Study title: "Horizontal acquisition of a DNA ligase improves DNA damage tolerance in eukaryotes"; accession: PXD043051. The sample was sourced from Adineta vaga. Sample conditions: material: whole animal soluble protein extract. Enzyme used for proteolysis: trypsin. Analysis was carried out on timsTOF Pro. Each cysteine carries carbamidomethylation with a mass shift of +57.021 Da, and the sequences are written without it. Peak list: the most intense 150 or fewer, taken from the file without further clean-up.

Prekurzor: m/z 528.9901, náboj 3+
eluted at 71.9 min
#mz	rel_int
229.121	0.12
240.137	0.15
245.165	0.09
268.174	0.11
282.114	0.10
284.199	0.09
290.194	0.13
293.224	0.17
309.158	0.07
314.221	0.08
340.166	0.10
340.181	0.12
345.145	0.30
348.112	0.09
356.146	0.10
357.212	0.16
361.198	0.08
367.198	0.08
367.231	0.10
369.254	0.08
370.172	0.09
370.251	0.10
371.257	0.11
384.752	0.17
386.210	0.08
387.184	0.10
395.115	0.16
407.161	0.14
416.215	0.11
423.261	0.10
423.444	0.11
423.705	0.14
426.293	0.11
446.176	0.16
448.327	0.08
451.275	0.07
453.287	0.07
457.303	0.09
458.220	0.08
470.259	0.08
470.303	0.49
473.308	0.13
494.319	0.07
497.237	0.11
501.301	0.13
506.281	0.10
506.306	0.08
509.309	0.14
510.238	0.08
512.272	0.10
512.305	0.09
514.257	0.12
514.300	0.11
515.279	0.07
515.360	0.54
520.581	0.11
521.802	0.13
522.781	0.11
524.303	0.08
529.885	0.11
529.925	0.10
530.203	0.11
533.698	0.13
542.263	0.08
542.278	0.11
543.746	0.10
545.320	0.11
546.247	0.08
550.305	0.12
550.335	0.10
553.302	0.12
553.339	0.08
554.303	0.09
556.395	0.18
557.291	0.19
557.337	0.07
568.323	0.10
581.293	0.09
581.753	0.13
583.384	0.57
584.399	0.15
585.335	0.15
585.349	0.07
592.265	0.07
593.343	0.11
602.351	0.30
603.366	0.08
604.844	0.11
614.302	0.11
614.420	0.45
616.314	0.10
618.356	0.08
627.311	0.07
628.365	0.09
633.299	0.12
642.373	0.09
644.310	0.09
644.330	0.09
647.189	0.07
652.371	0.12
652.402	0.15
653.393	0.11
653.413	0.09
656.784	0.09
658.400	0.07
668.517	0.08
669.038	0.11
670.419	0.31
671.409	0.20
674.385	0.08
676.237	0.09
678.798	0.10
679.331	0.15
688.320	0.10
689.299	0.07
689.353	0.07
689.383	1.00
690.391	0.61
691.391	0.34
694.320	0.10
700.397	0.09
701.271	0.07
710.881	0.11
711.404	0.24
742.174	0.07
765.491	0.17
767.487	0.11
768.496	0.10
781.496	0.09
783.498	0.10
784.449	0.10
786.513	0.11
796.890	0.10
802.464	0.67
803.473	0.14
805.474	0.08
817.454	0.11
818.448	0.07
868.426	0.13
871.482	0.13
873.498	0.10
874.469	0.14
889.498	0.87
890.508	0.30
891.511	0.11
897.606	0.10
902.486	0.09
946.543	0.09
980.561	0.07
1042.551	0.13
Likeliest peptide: LKEVLISLSEQVVK (prob. 99%)
Modifications: none
Calculated mass: 1583.9498 Da
Intensity explained: 27%
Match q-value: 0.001
Protein: T-complex protein 11-like protein 1 (EDS130_LOCUS9608, A0A813ZEU6)
Residues: 374-387
Measured neutral mass: 1583.948 Da
Order not shown by the fragments: L1-L5, Q11-K14
Peak assignments: 473.308: y4, 602.351: y5, 689.383: y6, 802.464: y7, 889.498: y8, 583.384: b5, 783.498: b7, 784.449: y7-H2O, 871.482: y8-H2O, 765.491: b7-H2O, 357.212: int KEV, 690.391: y6 13C, 691.391: y6 13C2, 803.473: y7 13C, 890.508: y8 13C, 891.511: y8 13C2